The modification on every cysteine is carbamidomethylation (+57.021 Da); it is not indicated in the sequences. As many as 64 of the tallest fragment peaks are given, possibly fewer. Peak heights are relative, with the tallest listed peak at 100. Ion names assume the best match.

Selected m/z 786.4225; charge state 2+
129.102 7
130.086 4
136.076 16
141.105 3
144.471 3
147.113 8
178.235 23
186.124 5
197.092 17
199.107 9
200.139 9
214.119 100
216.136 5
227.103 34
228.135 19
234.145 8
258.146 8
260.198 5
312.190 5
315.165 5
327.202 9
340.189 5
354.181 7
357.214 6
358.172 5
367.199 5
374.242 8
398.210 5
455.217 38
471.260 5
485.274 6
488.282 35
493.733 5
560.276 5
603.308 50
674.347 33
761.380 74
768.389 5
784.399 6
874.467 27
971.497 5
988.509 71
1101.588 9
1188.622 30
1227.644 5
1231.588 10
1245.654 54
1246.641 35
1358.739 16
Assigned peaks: 147.113 [y1 +K], 260.198 [y2 +I], 374.242 [y3 +N], 488.282 [y4 +N], 603.308 [y5 +N(+0.98)], 674.347 [y6 +A], 761.380 [y7 +S], 874.467 [y8 +L], 988.509 [y9 +N], 1101.588 [y10 +L], 1188.622 [y11 +S], 1245.654 [y12 +G], 1358.739 [y13 +I], 214.119 [b2 +VN], 327.202 [b3 +I], 471.260 [b5 +GS], 129.102 [y1-H2O], 130.086 [y1-NH3], 357.214 [y3-NH3], 971.497 [y9-NH3], 1227.644 [y12-H2O], 197.092 [b2-NH3], 367.199 [b4-NH3], 186.124 [a2], 200.139 [int(NI-CO)], 228.135 [int(NI)], 258.146 [int(IGS)], 315.165 [int(SLN)]
Match: VNIGSLNLSAN(+0.98)NNIK - fairly confident or VNIGSLNLSANN(+0.98)NIK - doubtful
Same sequence; the site is what is uncertain.
Chemical formula: C66H114N20O24 | Theoretical neutral mass: 1570.8315 Da | Error: -0.7 ppm | Explained intensity: 73% | Precursor neutral mass: 1570.830 Da | Order not shown by the fragments: V1-N2

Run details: Species in the dataset: Spodoptera frugiperda and Trichoplusia ni. The sample: strain: High Five; material: cells; extract: tryptic peptides, high pH reversed-phase prefractionated; method: MaxQuant Andromeda peak list, HCD FTMS. Cleavage enzyme: trypsin. Peaks come from MaxQuant's processed lists, in which most multiply charged fragments are given as 1+.